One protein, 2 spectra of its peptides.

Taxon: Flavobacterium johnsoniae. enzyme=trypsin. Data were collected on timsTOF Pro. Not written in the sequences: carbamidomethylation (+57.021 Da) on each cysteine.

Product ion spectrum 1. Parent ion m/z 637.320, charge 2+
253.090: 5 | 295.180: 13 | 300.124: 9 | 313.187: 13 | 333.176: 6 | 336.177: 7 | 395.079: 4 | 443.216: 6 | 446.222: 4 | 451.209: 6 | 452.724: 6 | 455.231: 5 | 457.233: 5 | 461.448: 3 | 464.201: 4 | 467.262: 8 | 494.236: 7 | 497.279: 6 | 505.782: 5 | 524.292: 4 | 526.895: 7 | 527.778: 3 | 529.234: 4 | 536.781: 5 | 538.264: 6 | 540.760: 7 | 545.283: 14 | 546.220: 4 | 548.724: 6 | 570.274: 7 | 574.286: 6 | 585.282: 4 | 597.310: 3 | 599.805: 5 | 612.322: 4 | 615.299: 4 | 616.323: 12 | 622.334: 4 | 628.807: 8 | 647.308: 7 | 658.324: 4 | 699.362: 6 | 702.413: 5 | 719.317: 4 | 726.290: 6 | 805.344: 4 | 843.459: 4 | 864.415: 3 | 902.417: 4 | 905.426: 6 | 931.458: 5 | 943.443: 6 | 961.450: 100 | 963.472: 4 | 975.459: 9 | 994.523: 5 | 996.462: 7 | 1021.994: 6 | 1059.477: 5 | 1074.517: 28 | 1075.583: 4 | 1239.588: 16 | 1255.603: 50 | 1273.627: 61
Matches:
1. QAIPTM(ox)AQNQR (near certain)
Identified fragments:
253.090: 5 (?) | 295.180: 13 (b3-H2O) | 300.124: 9 (?) | 313.187: 13 (b3) | 333.176: 6 (?) | 336.177: 7 (?) | 395.079: 4 (?) | 443.216: 6 (?) | 446.222: 4 (?) | 451.209: 6 (?) | 452.724: 6 (?) | 455.231: 5 (?) | 457.233: 5 (?) | 461.448: 3 (?) | 464.201: 4 (?) | 467.262: 8 (?) | 494.236: 7 (?) | 497.279: 6 (?) | 505.782: 5 (?) | 524.292: 4 (?) | 526.895: 7 (?) | 527.778: 3 (?) | 529.234: 4 (?) | 536.781: 5 (?) | 538.264: 6 (?) | 540.760: 7 (?) | 545.283: 14 (y4) | 546.220: 4 (?) | 548.724: 6 (?) | 570.274: 7 (?) | 574.286: 6 (?) | 585.282: 4 (?) | 597.310: 3 (?) | 599.805: 5 (?) | 612.322: 4 (?) | 615.299: 4 (?) | 616.323: 12 (y5) | 622.334: 4 (?) | 628.807: 8 (parent-NH3 2+) | 647.308: 7 (?) | 658.324: 4 (b6) | 699.362: 6 (?) | 702.413: 5 (?) | 719.317: 4 (?) | 726.290: 6 (?) | 805.344: 4 (?) | 843.459: 4 (?) | 864.415: 3 (y7) | 902.417: 4 (?) | 905.426: 6 (?) | 931.458: 5 (?) | 943.443: 6 (y8-H2O) | 961.450: 100 (y8) | 963.472: 4 (?) | 975.459: 9 (?) | 994.523: 5 (?) | 996.462: 7 (?) | 1021.994: 6 (?) | 1059.477: 5 (?) | 1074.517: 28 (y9) | 1075.583: 4 (?) | 1239.588: 16 (?) | 1255.603: 50 (?) | 1273.627: 61 (parent)

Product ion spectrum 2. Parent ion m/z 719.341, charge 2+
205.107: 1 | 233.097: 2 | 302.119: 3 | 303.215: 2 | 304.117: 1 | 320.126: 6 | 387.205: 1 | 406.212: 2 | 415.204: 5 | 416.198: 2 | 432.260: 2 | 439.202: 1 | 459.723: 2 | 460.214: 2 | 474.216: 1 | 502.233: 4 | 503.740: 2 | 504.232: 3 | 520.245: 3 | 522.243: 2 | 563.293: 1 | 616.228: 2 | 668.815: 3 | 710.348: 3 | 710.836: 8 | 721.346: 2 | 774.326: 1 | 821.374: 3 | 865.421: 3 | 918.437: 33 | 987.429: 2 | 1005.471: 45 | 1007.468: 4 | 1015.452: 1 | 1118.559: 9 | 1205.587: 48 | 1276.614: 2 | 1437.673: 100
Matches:
1. TMSISPEEMEKR (near certain)
Identified fragments:
205.107: 1 (?) | 233.097: 2 (b2) | 302.119: 3 (b3-H2O) | 303.215: 2 (y2) | 304.117: 1 (?) | 320.126: 6 (b3) | 387.205: 1 (?) | 406.212: 2 (?) | 415.204: 5 (b4-H2O) | 416.198: 2 (?) | 432.260: 2 (y3) | 439.202: 1 (?) | 459.723: 2 (y7 2+) | 460.214: 2 (?) | 474.216: 1 (?) | 502.233: 4 (b5-H2O) | 503.740: 2 (?) | 504.232: 3 (?) | 520.245: 3 (b5) | 522.243: 2 (?) | 563.293: 1 (y4) | 616.228: 2 (PEEME internal) | 668.815: 3 (y11 2+) | 710.348: 3 (parent-H2O 2+) | 710.836: 8 (parent-NH3 2+) | 721.346: 2 (?) | 774.326: 1 (?) | 821.374: 3 (y6) | 865.421: 3 (?) | 918.437: 33 (y7) | 987.429: 2 (?) | 1005.471: 45 (y8) | 1007.468: 4 (?) | 1015.452: 1 (?) | 1118.559: 9 (y9) | 1205.587: 48 (y10) | 1276.614: 2 (?) | 1437.673: 100 (parent)

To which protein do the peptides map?
KDO2-lipid IV(A) lauroyltransferase (SAMN05444388_11431, A0A1M5UKN0).

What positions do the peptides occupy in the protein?
TMSISPEEMEKR (83-94), QAIPTMAQNQR (169-179).

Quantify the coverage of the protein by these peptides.
23 out of 290 residues (8%).